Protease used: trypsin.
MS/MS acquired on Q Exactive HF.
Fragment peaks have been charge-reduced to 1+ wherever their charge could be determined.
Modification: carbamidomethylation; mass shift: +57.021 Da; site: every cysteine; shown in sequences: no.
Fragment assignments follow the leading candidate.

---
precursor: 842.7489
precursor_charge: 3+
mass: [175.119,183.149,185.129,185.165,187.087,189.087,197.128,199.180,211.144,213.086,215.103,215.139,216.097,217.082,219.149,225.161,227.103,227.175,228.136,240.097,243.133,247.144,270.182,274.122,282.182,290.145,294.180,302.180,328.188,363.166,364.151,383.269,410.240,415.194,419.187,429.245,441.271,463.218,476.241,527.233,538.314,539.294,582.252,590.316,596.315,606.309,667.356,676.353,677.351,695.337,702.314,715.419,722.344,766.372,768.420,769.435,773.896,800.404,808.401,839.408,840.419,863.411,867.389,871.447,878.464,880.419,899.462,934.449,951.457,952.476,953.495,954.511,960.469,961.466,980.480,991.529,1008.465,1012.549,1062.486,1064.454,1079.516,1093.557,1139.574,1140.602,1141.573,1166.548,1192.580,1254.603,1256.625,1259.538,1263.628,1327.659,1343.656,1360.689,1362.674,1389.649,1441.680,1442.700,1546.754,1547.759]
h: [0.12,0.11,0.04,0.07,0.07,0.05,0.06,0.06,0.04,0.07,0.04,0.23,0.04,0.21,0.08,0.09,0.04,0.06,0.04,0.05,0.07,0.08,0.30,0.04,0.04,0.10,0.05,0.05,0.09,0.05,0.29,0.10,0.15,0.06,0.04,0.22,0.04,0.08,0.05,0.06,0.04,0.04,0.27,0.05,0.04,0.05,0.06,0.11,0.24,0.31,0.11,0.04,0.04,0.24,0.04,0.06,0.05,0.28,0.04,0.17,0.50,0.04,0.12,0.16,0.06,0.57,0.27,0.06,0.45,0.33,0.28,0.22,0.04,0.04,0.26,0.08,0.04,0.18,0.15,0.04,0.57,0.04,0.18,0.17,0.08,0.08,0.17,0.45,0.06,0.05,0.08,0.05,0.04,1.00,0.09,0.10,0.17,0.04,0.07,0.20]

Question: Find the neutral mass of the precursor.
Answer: (m/z − 1.00728) × 3 = 2525.225 Da.

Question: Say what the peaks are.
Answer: 175.12 [y1] | 185.13 [int(AL)] | 189.09 [a2] | 217.08 [b2] | 219.15 [int(FV-28)] | 228.14 [int(VQ)] | 247.14 [int(FV)] | 282.18 [int(PAL)] | 290.15 [y2] | 364.15 [b3] | 410.24 [int(PALQ)] | 419.19 [y3] | 463.22 [b4] | 582.25 [y4] | 695.34 [y5] | 702.31 [b6-18] | 766.37 [y6] | 773.90 [y13^2] | 867.39 [b7] | 880.42 [y7] | 951.46 [y8] | 952.48 [a8] | 980.48 [b8] | 1062.49 [y9-17] | 1079.52 [y9] | 1166.55 [b9] | 1192.58 [y10] | 1263.63 [prec^2] | 1343.66 [y12-17] | 1360.69 [y12] | 1546.75 [y13]

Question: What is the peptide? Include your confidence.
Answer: SEFVQEFIWPALQANALYEDR [very high, 99%]

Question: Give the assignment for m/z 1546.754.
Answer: The peak at m/z 1546.754 is the ion y13, which here means the last 13 residues (WPALQANALYEDR), charge 1+.

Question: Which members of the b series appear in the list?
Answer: b2, b3, b4, b7, b8 and b9.